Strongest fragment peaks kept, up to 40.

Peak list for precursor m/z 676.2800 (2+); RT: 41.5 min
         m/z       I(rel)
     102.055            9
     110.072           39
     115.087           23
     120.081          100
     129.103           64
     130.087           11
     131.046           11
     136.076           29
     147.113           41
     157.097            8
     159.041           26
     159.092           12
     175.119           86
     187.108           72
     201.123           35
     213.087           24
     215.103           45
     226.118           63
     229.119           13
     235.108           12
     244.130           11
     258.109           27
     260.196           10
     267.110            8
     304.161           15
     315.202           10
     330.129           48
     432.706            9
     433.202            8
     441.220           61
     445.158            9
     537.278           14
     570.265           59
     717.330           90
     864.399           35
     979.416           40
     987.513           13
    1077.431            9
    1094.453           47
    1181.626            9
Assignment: [+43.0058]-DVDDFFEHER
Confidence in the match: 99%
Modified residues: carbamylation on the N-terminus
Formula: C58H78N16O22
Theoretical neutral mass: 1350.5477 Da
Explained intensity: 63%
Protein's organism: Homo sapiens
Order taken from the database: none
Fragment ions: 102.06 -> imm. E; 110.07 -> imm. H; 120.08 -> imm. F; 131.05 -> a1; 159.04 -> b1; 175.12 -> y1; 187.11 -> int. VD-CO; 215.10 -> int. VD; 258.11 -> b2; 267.11 -> int. EH; 304.16 -> y2; 330.13 -> int. VDD; 432.71 -> y6^2+; 441.22 -> y3; 570.27 -> y4; 717.33 -> y5; 864.40 -> y6; 1077.43 -> y8-NH3; 1094.45 -> y8

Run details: Sample organism: Homo sapiens. The sample: material: lung tissue; clinical group: lung squamous cell carcinoma tumor; method: label-free LC-MS/MS, Q Exactive, basic reversed-phase fractionation; fraction: bRPLC fraction 09. Peptides were produced with trypsin as the protease. Fragmented using HCD.